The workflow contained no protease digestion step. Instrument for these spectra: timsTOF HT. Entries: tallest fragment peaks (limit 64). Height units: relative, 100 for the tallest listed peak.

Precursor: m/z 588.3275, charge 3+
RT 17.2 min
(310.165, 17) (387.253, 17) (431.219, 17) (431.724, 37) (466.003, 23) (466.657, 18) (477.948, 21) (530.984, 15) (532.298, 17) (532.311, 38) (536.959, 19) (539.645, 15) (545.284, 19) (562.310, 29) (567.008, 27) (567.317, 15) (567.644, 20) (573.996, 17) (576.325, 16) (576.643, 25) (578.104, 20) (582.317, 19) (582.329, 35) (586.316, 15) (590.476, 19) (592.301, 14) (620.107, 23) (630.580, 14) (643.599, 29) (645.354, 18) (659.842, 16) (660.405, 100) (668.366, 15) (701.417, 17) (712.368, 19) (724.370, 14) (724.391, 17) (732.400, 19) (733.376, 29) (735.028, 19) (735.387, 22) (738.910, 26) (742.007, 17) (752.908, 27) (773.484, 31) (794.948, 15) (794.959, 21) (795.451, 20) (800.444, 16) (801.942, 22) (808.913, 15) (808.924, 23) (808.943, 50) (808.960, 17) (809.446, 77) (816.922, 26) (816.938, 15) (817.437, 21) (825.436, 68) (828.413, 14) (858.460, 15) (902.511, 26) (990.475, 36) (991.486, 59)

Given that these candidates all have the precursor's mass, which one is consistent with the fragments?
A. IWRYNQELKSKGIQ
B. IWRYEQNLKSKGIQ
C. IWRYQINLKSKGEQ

A fits best.

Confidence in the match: near certain, 99%
Assignments: 660.405 = y6 | 809.446 = b13++ iso1 | 825.436 = y13++ | 808.943 = b13++ | 532.311 = y5 | 990.475 = b7 | 773.484 = y7 | 733.376 = b5 | 816.922 = y13-NH3++ | 582.317 = parent-H2O+++ | 732.400 = y12++ | 645.354 = y11-H2O++ | 387.253 = y7++ | 431.219 = b6++ | 659.842 = b10++ | 800.444 = b13-NH3++